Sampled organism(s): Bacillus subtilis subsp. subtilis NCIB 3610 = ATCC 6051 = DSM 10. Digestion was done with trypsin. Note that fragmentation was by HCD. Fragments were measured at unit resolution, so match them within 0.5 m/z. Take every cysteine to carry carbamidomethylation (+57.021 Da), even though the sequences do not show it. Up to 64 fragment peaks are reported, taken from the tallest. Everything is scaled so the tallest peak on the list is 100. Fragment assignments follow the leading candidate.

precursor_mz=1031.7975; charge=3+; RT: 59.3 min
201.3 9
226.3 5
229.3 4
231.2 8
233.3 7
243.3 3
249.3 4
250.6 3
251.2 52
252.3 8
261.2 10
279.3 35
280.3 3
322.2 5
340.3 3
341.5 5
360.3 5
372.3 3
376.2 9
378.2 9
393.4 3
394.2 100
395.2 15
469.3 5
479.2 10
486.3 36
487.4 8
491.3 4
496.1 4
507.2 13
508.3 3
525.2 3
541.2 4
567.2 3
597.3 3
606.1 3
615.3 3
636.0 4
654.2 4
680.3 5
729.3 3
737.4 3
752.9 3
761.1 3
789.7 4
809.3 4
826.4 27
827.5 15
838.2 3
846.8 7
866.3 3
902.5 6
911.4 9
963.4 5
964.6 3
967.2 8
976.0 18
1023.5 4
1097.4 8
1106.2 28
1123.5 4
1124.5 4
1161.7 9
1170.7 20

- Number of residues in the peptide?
  Its length is 25 residues.

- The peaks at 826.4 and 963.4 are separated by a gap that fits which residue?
  The observed gap, 137.0, agrees with the residue mass of histidine (H), 137.1.

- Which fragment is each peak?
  {"261.2": "y2+ +NK", "486.3": "y4+ +PQ", "615.3": "y5+ +E", "826.4": "y7+ +PN", "963.4": "y8+ +H", "1123.5": "y9+ +C", "761.1": "y12++ +HIF", "911.4": "y15++ +ENG", "279.3": "b2+ +DY", "394.2": "b3+ +D", "507.2": "b4+ +I", "654.2": "b5+ +F", "378.2": "b6++ +T", "372.3": "y3-NH3+", "469.3": "y4-NH3+", "597.3": "y5-H2O+", "376.2": "b3-H2O+", "251.2": "a2+", "479.2": "a4+", "395.2": "b3+ isotope", "487.4": "y4+ isotope", "508.3": "b4+ isotope", "827.5": "y7+ isotope", "964.6": "y8+ isotope"}

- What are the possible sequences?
  DYDIFTEFIEENGHIFCHPNEPQNK [0.99]

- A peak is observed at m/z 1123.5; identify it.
  The annotation at m/z 1123.5 is y9+, which stands for the last 9 residues (CHPNEPQNK), charge 1+.